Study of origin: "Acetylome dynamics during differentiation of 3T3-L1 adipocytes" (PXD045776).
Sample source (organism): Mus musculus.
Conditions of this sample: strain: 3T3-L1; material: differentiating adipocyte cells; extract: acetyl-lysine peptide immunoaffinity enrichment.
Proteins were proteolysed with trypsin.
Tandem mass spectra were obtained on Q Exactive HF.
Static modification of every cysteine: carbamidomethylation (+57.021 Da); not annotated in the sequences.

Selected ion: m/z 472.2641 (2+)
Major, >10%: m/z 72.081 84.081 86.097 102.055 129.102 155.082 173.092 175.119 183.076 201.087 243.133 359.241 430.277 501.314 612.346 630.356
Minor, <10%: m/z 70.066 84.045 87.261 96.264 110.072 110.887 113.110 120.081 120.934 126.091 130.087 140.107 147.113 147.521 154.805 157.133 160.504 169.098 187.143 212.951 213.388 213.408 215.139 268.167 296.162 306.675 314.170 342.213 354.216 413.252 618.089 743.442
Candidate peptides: {"EALEAAK(prop)R": 0.90}
Modified residues: propionylation on K7
Cleavages seen: 6 of 7
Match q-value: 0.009
Organism: Mus musculus
Residues the ladder does not order: E1-A2
Assignments: 84.045: imm(E-H2O), 86.097: imm(L/I), 102.055: a1, 173.092: a2, 175.119: y1, 183.076: b2-H2O, 201.087: b2, 215.139: internal-LE-CO, 243.133: internal-LE, 296.162: b3-H2O, 306.675: y5-H2O 2+, 314.170: b3, 342.213: y2-NH3, 359.241: y2, 413.252: y3-NH3, 430.277: y3, 501.314: y4, 612.346: y5-H2O, 630.356: y5, 743.442: y6